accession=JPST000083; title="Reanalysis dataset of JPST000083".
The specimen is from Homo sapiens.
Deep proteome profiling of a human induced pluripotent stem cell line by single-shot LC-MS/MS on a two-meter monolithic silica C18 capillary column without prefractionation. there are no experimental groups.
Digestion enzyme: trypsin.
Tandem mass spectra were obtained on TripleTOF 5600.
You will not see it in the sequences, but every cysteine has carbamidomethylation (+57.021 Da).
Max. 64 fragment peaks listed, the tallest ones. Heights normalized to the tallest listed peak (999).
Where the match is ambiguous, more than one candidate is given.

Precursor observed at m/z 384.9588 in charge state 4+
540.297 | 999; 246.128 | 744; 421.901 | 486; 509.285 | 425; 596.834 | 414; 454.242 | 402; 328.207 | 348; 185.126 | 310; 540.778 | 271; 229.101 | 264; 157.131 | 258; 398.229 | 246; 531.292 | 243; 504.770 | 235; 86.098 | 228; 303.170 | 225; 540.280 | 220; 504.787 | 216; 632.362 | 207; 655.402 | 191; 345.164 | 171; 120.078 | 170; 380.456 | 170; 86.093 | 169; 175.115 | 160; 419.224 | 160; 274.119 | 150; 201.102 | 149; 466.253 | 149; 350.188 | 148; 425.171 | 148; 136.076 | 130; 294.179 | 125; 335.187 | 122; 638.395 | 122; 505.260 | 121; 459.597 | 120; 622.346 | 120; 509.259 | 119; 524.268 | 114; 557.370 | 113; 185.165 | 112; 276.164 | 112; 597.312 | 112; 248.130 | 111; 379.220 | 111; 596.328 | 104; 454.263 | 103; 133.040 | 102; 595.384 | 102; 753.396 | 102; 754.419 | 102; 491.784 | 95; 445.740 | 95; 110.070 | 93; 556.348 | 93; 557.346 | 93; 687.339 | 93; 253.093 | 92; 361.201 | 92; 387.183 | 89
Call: CLALATHDNPLRR, probability 0.99
Modifications: only the fixed ones | Molecular formula: C64H109N23O19S | Calculated monoisotopic mass: 1535.7991 Da | Error: +4.6 ppm | Share of listed intensity explained: 50% | Bond coverage: 8 of 12 | Protein: Sarcoplasmic/endoplasmic reticulum calcium ATPase 2 (ATP2A2, P16615) | Residues: 560-572 | Measured neutral mass: 1535.806 Da
What each peak is: 86.098 imm(L/I), 110.070 imm(H), 175.115 y1, 246.128 a2, 253.093 internal HD, 274.119 b2, 303.170 y7+++, 328.207 y5++, 345.164 b3, 380.456 precursor-H2O++++, 398.229 y10+++, 421.901 y11+++, 445.740 y7-NH3++, 454.242 y7++, 459.597 y12+++, 504.770 y8++, 531.292 y9-H2O++, 540.297 y9++, 596.834 y10++, 655.402 y5, 753.396 y6-NH3